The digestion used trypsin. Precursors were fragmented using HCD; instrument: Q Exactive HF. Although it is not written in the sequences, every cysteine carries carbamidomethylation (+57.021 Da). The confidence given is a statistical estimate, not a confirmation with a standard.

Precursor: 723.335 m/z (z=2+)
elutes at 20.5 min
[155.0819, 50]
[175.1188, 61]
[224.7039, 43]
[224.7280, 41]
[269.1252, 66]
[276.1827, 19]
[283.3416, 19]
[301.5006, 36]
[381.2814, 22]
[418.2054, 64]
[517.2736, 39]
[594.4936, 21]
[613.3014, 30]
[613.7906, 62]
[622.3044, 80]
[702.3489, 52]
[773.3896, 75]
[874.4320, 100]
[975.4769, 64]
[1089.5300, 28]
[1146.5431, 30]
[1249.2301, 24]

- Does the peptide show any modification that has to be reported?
  None to report.

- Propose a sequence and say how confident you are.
  SDPGNTTANAVGADR (secure, 99%)

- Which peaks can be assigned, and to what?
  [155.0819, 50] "int PG"
[175.1188, 61] "y1"
[224.7039, 43] "?"
[224.7280, 41] "?"
[269.1252, 66] "int PGN"
[276.1827, 19] "?"
[283.3416, 19] "?"
[301.5006, 36] "?"
[381.2814, 22] "?"
[418.2054, 64] "y4"
[517.2736, 39] "y5"
[594.4936, 21] "?"
[613.3014, 30] "y13-18^2+"
[613.7906, 62] "y13-17^2+"
[622.3044, 80] "y13^2+"
[702.3489, 52] "y7"
[773.3896, 75] "y8"
[874.4320, 100] "y9"
[975.4769, 64] "y10"
[1089.5300, 28] "y11"
[1146.5431, 30] "y12"
[1249.2301, 24] "?"